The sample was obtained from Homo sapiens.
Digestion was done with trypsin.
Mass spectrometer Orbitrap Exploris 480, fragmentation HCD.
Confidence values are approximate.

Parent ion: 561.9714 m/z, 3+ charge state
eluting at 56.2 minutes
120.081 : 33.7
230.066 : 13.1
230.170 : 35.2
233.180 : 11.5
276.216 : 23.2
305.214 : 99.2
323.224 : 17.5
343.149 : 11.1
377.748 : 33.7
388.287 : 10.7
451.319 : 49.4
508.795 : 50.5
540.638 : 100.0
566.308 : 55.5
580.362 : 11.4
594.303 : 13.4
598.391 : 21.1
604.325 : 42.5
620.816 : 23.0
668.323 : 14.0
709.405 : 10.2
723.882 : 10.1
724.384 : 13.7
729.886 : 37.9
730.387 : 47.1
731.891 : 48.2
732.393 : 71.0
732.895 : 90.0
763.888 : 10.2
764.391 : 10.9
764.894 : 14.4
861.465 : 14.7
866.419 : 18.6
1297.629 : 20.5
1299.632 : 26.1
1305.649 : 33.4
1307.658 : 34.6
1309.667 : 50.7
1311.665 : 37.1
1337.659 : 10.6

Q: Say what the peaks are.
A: 451.319 = y1 | 598.391 = y2 | 377.748 = y3++ | 508.795 = y5++ | 566.308 = y6++ | 668.323 = b3 | 604.325 = b3-CH4SO | 866.419 = b5-CH4SO | 540.638 = precursor-CH4SO+++ | 120.081 = immonium F | 305.214 = cleaved tag

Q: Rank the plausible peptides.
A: (tmtpro)-M(ox)TDFDRFK(tmtpro)
Probability correct: 0.99
Other possibilities: none